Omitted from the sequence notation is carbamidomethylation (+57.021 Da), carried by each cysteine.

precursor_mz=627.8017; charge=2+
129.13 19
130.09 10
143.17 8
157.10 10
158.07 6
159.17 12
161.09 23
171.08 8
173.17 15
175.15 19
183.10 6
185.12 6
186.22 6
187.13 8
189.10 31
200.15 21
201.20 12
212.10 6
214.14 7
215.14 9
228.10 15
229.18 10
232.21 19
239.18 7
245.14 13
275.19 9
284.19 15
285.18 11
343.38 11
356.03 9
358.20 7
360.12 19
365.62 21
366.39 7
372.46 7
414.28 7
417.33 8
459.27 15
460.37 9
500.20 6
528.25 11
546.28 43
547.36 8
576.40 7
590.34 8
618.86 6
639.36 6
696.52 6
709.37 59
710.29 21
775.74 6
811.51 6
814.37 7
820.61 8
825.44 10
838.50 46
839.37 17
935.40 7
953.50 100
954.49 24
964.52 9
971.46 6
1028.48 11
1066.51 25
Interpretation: TSIDEYSVQGR
Certainty: 0.99
Chemical formula: C52H83N15O21
Error: +0.0 ppm
Bond coverage: 9 of 10
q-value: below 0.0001
Species: Mycolicibacterium smegmatis
Annotation:
- 953.50: y8
- 709.37: y6
- 838.50: y7
- 546.28: y5
- 189.10: b2
- 1066.51: y9
- 954.49: y8+i
- 161.09: a2
- 710.29: y6+i
- 175.15: y1
- 232.21: y2
- 360.12: y3
- 839.37: y7+i
- 459.27: y4
- 284.19: b3-H2O
- 528.25: b5-H2O
- 157.10: y1-H2O
- 215.14: y2-NH3
- 417.33: b4
- 547.36: y5+i
- 171.08: b2-H2O
- 214.14: y2-H2O
- 935.40: y8-H2O
- 618.86: p-H2O(2+)

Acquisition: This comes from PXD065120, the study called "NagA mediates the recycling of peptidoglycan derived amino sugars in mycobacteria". Sample: Mycolicibacterium smegmatis. Sample conditions: material: whole cells; medium: Middlebrook 7H9; time: mid-exponential phase (OD600 0.8); genotype: wild type. The enzyme used for digestion was trypsin. Acquisition instrument: Orbitrap Fusion. Low-resolution MS/MS; allow 0.5 m/z on fragment masses.